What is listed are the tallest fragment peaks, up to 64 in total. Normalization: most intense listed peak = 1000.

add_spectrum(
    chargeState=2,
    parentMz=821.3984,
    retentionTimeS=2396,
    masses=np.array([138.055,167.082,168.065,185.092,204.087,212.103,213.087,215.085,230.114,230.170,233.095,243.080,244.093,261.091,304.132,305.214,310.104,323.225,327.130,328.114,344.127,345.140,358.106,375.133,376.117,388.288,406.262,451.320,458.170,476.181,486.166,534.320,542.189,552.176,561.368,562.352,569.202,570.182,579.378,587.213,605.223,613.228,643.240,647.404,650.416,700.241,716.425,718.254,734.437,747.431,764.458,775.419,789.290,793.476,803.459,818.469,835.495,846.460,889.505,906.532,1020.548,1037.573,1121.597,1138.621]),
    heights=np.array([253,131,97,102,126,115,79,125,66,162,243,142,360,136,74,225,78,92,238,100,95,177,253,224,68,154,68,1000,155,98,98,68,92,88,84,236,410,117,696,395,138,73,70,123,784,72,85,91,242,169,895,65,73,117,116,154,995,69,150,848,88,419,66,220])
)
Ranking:
1. EMDQTMAANAQK[TMTpro] [very high]
PTMs: a TMTpro tag on K12 | Chemical formula: C60[13C]7H113N17[15N]2O24S2 | Theoretical neutral mass: 1640.7823 Da | Precursor error: -0.0 ppm | Backbone bonds with an ion: 10 of 11 | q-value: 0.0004 | Source protein: UMP-CMP kinase (Cmpk1, Q4KM73) | Precursor neutral mass: 1640.782 Da | Order not fixed by the main ion series: E1-M2
Labelled peaks: 451.320 y1 +K[TMTpro], 579.378 y2 +Q, 650.416 y3 +A, 764.458 y4 +N, 835.495 y5 +A, 906.532 y6 +A, 1037.573 y7 +M, 1138.621 y8 +T, 261.091 b2 +EM, 376.117 b3 +D, 605.223 b5 +QT, 561.368 y2-H2O, 562.352 y2-NH3, 747.431 y4-NH3, 818.469 y5-NH3, 889.505 y6-NH3, 1020.548 y7-NH3, 1121.597 y8-NH3, 243.080 b2-H2O, 358.106 b3-H2O, 486.166 b4-H2O, 587.213 b5-H2O, 718.254 b6-H2O, 789.290 b7-H2O, 233.095 a2, 212.103 QT-H2O internal, 230.114 QT internal, 244.093 DQ internal, 304.132 TMA internal, 327.130 DQT-H2O internal, 345.140 DQT internal, 375.133 MDQ internal, 476.181 MDQT internal, 305.214 cleaved tag

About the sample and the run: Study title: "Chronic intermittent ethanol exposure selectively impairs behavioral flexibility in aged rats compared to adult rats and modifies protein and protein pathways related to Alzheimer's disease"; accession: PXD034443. The specimen is from Rattus norvegicus. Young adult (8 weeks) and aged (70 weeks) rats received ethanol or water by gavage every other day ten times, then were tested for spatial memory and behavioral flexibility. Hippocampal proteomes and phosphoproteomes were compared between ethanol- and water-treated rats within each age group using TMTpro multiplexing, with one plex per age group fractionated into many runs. Sample conditions: material: hippocampus; time: young adult (8 weeks old at start); tmt mix: ethanol gavage and water gavage rats; fraction: 8. Peptides were produced with trypsin as the protease. Recorded on Q Exactive HF.